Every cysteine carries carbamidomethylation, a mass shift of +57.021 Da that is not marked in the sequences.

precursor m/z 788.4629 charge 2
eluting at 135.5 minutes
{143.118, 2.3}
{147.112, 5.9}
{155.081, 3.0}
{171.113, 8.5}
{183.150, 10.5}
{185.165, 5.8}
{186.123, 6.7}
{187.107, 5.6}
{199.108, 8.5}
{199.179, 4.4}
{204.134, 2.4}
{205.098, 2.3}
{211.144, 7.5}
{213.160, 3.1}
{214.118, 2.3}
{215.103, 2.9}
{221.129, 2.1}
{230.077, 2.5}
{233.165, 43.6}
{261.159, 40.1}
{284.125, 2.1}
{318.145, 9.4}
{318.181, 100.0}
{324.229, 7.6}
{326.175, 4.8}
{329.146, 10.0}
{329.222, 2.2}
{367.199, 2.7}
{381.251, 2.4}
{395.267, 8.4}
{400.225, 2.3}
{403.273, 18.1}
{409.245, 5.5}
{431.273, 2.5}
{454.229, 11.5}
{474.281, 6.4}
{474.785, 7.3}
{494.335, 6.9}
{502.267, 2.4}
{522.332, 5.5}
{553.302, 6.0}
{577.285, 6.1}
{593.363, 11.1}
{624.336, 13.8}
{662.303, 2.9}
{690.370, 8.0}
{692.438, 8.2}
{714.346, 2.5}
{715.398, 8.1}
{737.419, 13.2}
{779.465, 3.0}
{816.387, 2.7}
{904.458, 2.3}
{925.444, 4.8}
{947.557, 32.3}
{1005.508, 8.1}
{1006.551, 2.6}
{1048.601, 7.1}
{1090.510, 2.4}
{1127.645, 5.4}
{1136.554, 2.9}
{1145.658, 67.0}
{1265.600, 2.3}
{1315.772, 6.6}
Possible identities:
  LFGLPTPILAVSYGK - near certain
Theoretical neutral mass: 1574.9072 Da
Precursor error: +2.6 ppm
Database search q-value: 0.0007
From protein: FecR protein domain-containing protein (Bd3392, Q6MHZ2)
Position in protein: 611-625
Neutral mass: 1574.911 Da
Ions assigned: internal GL-CO (143.12), y1 (147.11), internal GL (171.11), internal LP-CO (183.15), y2-H2O (186.12), y2-NH3 (187.11), internal PT (199.11), y2 (204.13), internal FG (205.10), internal LP (211.14), a2 (233.17), b2 (261.16), b3 (318.18), internal PIL (324.23), y3 (367.20), internal PILA (395.27), internal LPTP (409.25), y4 (454.23), y9++ (474.28), y9++ M+1 (474.79), internal PILAV (494.34), internal PTPIL (522.33), y5 (553.30), internal PTPILA (593.36), y6 (624.34), y7 (737.42), y9 (947.56), y10 (1048.60), y11-H2O (1127.65), y11 (1145.66), y13 (1315.77)

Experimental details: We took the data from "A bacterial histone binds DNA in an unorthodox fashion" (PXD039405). Sample conditions: organism: Bdellovibrio bacteriovorus; material: cells; extract: whole cell extract; method: Q Exactive, HCD, 120 min gradient. Digestion of the proteins employed trypsin. Dissociation method: HCD.